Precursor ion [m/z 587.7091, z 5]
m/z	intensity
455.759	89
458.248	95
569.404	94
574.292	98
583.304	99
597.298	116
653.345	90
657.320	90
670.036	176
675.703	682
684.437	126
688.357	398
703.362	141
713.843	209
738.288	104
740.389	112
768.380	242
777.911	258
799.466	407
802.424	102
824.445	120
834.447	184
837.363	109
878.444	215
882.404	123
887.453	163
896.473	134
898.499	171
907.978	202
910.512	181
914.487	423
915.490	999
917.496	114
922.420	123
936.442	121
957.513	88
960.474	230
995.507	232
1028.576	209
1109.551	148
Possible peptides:
- ALSEKYDDVVFLKLDC(+71.04)NPDNRPLAK (0.35)
Observed mass: 2933.509 Da
What each peak is:
- y13++, 777.911
- y15++, 907.978
- y14++, 834.447
- y8, 910.512
- b8, 922.420
- b14-H2O++, 802.424
- y11++, 657.320
- y8++, 455.759
- y16++, 957.513

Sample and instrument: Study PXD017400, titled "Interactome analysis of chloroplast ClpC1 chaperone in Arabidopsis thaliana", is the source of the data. Material from Arabidopsis thaliana was analysed. Experimental condition: material: rosette leaf, StrepTactin affinity eluate. Protease for the digest: trypsin. The data come from Q Exactive.